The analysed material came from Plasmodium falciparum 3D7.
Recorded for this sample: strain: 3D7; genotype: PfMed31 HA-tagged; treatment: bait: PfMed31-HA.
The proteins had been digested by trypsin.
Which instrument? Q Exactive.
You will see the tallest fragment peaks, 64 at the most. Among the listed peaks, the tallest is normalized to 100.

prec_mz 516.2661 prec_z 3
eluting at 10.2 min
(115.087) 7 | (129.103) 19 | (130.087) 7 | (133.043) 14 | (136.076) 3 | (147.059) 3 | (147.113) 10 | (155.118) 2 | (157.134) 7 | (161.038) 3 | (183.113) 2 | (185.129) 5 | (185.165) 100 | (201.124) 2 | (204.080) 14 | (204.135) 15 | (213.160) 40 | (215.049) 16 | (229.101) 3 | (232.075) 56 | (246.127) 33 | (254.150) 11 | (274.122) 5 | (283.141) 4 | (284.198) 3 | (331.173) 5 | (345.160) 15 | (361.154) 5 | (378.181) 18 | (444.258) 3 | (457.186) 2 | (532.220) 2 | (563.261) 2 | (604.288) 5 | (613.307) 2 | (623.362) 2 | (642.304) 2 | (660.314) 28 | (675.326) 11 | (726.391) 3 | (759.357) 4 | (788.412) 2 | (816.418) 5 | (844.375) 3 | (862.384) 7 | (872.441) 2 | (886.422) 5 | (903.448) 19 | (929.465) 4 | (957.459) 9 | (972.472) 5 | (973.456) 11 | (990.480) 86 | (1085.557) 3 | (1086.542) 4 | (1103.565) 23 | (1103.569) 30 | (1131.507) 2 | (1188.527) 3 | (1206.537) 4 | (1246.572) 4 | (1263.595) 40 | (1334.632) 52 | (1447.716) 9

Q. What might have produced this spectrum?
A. VLAC(cam)ISSRPGQC(pam)GK, probability 90%

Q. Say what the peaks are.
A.
- 129.103: y_1-18
- 130.087: y_1-17
- 133.043: immonium C(cam)
- 147.113: y_1
- 157.134: int(LA-28)
- 183.113: int(IS-18)
- 185.129: int(LA)
- 185.165: a_2
- 201.124: int(IS)
- 204.080: int(AC(cam)-28)
- 204.135: y_2
- 213.160: b_2
- 232.075: int(AC(cam))
- 246.127: int(C(cam)I-28)
- 274.122: int(C(cam)I)
- 283.141: int(PGQ)
- 284.198: b_3
- 331.173: int(SSR)
- 345.160: int(LAC(cam))
- 361.154: y_3-17
- 378.181: y_3
- 444.258: int(ISSR)
- 457.186: int(PGQC(pam))
- 563.261: y_5
- 660.314: y_6
- 816.418: y_7
- 886.422: y_8-17
- 903.448: y_8
- 972.472: y_9-18
- 973.456: y_9-17
- 990.480: y_9
- 1085.557: y_10-18
- 1086.542: y_10-17
- 1103.565: y_10
- 1246.572: y_11-17
- 1263.595: y_11
- 1334.632: y_12
- 1447.716: y_13

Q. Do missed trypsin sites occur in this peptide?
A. Count: 0.

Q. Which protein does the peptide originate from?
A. 40S ribosomal protein S8 (PF3D7_1408600, Q8IM10), residues 181 to 194.

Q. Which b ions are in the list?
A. b2 and b3.